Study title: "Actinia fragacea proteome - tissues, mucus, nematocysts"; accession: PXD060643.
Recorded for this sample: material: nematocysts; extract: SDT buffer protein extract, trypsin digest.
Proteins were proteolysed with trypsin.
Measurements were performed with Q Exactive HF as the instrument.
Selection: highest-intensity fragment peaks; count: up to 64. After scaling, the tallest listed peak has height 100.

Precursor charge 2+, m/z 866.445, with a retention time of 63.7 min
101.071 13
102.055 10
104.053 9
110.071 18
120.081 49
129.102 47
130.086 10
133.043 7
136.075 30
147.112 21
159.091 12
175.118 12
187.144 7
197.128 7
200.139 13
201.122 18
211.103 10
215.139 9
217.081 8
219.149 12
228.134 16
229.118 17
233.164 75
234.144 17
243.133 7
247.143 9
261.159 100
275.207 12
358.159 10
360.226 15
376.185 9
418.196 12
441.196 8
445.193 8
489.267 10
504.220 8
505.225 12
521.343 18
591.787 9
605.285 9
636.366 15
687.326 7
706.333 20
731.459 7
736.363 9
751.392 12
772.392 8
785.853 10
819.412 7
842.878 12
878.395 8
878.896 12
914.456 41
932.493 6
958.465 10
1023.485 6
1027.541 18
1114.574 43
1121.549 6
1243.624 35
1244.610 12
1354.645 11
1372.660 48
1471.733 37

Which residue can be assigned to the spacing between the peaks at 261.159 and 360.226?
Here the gap is 99.067, a match for valine (V) with its residue mass of 99.068.

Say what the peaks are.
147.112,y_1
275.207,y_2
521.343,y_4
636.366,y_5
751.392,y_6
914.456,y_7
1027.541,y_8
1114.574,y_9
1243.624,y_10
1372.660,y_11
1471.733,y_12
736.363,y_12 2+
261.159,b_2
360.226,b_3
489.267,b_4
129.102,y_1-H2O
130.086,y_1-NH3
1354.645,y_11-H2O
687.326,b_6-H2O
233.164,a_2
201.122,SI internal
217.081,ES internal
219.149,FV-CO internal
229.118,VE internal
247.143,FV internal
358.159,VEE internal
376.185,FVE internal
445.193,VEES internal
505.225,FVEE internal
102.055,imm. E
120.081,imm. F
136.075,imm. Y

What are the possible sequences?
* IFVEESIYDDFVKK (99%)

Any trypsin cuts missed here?
Missed sites: 1, after K13.

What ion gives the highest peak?
m/z 261.159 is due to b_2, that is, the first 2 residues (IF), charge 1+.